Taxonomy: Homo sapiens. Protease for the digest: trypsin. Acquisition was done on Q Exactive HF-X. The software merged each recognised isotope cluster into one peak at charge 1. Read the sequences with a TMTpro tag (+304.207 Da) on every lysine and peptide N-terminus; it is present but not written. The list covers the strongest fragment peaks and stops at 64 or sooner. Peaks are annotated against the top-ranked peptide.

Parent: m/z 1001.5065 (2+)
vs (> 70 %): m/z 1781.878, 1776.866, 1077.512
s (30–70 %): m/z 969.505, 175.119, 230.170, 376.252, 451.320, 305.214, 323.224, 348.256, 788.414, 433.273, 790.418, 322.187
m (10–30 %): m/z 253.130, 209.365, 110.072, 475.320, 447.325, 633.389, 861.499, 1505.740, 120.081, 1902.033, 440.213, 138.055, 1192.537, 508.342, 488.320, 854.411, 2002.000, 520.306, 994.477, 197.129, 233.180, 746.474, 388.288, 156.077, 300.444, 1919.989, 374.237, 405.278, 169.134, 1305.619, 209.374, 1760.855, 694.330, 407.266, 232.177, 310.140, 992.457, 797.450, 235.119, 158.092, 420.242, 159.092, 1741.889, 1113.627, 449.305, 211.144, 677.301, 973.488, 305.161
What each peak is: y1 = 175.12, y2 = 322.19, y5 = 694.33, y8 = 994.48, b1 = 433.27, b2 = 520.31, b3 = 633.39, b4 = 746.47, b5 = 861.50, y1-NH3 = 158.09, y2-NH3 = 305.16, y5-NH3 = 677.30, y9-CH4SO = 1077.51, y10-CH4SO = 1192.54, y11-CH4SO = 1305.62, y13-CH4SO = 1505.74, a1 = 405.28, p-CH4SO^2 = 969.51, p = 2002.00, imm. F = 120.08, imm. W = 159.09, whole tag = 305.21
Putative IDs:
* QSLLDM(ox)AQTWGEFR (0.99)
PTMs: oxidation on M6; Calculated mass: 2000.9951 Da; Intensity explained: 36%; Bonds covered: 9 of 13; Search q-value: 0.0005; Organism: Homo sapiens; Measured neutral mass: 2000.998 Da; Order taken from the database: A7-T9, W10-E12